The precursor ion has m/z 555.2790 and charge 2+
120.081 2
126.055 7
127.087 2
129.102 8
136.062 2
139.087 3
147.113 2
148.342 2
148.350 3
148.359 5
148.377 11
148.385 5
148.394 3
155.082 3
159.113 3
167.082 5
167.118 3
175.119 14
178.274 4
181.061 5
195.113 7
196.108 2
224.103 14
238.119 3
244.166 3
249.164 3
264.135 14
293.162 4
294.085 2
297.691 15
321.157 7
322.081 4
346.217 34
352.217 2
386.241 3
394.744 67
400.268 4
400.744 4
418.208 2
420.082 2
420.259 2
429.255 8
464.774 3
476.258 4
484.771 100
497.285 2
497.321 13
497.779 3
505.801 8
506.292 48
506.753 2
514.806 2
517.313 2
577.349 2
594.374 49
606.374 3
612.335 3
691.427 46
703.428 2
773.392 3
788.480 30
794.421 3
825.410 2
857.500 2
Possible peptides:
  PGS[+79.9663]FPKQLR	75%
  PGS[+79.9663]PFKQLR	20%
The order of two neighbouring residues is in doubt.
Observed mass: 1108.543 Da
Peaks accounted for, assuming the first: 120.08: imm. F, 127.09: a2, 155.08: b2, 175.12: y1, 224.10: b3-H3PO4, 294.09: a3, 322.08: b3, 394.74: y6++, 429.26: y7-H3PO4++, 506.29: p-H3PO4++, 506.75: y8++, 788.48: y6, 857.50: y7-H3PO4

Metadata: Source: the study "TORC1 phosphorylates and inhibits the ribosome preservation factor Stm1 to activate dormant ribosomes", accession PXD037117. Organisms in this study: Saccharomyces cerevisiae and Homo sapiens. Conditions of this sample: extract: phosphopeptides (Fe(III)-IMAC enrichment). Spectra from Orbitrap Fusion Lumos.